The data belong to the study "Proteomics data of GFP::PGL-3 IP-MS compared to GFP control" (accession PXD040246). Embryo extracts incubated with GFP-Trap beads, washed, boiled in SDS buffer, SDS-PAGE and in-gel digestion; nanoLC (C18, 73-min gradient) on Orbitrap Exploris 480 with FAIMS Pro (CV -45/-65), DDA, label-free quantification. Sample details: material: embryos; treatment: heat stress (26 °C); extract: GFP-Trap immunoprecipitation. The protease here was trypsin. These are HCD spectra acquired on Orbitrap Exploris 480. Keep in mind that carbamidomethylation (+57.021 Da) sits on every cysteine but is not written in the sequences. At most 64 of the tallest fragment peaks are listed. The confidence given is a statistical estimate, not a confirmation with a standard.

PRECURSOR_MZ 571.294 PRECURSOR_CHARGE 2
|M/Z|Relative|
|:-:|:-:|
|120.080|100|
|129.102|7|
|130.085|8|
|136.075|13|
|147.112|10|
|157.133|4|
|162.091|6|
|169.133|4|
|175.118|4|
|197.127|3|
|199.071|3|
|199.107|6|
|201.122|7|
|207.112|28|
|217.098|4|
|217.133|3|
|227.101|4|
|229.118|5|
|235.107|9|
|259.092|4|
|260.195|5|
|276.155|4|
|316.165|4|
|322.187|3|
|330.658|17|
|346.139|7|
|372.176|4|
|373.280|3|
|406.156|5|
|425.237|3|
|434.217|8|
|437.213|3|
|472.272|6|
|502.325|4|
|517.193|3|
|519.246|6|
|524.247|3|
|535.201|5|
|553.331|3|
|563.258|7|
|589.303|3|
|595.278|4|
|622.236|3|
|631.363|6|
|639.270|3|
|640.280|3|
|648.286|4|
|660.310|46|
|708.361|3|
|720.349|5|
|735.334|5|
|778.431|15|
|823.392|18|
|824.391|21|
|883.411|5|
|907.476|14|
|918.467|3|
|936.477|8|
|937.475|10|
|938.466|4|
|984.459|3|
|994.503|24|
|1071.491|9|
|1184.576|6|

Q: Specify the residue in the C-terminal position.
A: K (lysine).

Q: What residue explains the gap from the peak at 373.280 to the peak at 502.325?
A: Spacing 129.045 -> glutamate (E), residue mass 129.043.

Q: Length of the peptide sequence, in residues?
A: 9 residues long.

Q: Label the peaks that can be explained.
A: 147.112 y1 +K, 260.195 y2 +I, 373.280 y3 +L, 502.325 y4 +E, 631.363 y5 +E, 778.431 y6 +F, 907.476 y7 +E, 994.503 y8 +S, 235.107 b2 +FS, 129.102 y1-H2O, 130.085 y1-NH3, 217.098 b2-H2O, 346.139 b3-H2O, 207.112 a2, 259.092 EE internal, 372.176 EEL internal, 406.156 EFE internal, 519.246 FEEL internal, 535.201 EFEE internal, 120.080 immonium F

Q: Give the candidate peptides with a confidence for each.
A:
1) FSEFEELIK (0.99)

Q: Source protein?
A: Putative pachytene checkpoint protein 2 (pch-2, Q09535), residues 30 to 38.